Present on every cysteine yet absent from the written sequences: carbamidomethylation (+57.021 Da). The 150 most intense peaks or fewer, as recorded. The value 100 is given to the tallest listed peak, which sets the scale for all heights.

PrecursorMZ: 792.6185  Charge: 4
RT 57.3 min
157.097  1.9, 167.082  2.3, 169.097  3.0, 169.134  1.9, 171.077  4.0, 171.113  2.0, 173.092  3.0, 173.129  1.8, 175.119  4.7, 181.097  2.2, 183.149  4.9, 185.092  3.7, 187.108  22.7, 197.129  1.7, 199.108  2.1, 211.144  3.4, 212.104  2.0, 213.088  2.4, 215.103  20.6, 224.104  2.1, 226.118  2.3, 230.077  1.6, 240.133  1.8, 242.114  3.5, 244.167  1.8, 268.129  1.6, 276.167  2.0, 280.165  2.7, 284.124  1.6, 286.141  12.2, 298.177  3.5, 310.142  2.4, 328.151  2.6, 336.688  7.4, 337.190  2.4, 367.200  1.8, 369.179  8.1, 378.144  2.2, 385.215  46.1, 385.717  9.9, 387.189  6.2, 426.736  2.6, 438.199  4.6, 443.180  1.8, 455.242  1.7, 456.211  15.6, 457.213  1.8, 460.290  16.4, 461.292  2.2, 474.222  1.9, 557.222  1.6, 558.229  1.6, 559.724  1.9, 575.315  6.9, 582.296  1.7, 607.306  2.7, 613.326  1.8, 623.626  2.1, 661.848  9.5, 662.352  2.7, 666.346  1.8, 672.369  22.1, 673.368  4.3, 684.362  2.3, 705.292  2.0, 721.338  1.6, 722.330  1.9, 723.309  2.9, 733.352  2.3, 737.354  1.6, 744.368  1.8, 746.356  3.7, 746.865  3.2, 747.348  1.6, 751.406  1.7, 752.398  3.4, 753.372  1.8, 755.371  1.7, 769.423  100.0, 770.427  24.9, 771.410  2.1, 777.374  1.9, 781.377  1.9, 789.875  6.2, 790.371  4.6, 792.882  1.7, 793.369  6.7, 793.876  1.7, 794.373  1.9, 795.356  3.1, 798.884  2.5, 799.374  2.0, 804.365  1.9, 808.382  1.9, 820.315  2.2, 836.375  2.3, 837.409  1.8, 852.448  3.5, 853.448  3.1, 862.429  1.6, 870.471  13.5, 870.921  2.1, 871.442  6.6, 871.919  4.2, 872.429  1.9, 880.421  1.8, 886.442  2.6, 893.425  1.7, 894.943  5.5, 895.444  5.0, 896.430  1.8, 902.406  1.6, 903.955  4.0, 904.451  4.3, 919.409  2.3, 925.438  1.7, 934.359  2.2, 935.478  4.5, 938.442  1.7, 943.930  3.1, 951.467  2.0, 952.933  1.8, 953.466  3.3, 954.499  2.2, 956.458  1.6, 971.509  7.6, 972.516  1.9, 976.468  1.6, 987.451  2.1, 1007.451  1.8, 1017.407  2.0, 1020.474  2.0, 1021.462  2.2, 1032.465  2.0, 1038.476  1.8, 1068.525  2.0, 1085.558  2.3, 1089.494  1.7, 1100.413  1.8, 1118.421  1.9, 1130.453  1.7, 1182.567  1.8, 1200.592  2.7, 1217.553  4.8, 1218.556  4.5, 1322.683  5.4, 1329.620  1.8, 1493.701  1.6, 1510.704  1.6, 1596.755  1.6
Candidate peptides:
* M[Oxidation]KGQCEKCQEILSVDCSTNNPAQANLR [about even]
Peak assignments:
b3++: 167.08
y1: 175.12
y6++: 336.69
y6++ 13C: 337.19
y7++: 385.22
y7++ 13C: 385.72
y6: 672.37
y6 13C: 673.37
y7-NH3: 752.40
y7: 769.42
y7 13C: 770.43
y16++: 880.42
y26+++: 1007.45
y26++: 1510.70

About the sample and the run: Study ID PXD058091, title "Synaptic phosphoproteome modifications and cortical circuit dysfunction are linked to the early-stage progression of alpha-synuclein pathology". Derived from Mus musculus. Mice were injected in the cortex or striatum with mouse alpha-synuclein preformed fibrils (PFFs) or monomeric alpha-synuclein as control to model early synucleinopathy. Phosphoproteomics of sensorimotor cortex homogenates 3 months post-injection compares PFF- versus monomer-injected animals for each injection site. Sample conditions: strain: C57; material: sensorimotor cortex homogenate; treatment: monomeric alpha-synuclein (control); time: 3 months post-injection; extract: phosphopeptide enrichment (PolyMAC). The protease here was trypsin. Instrument: Orbitrap Fusion Lumos; fragmentation: HCD.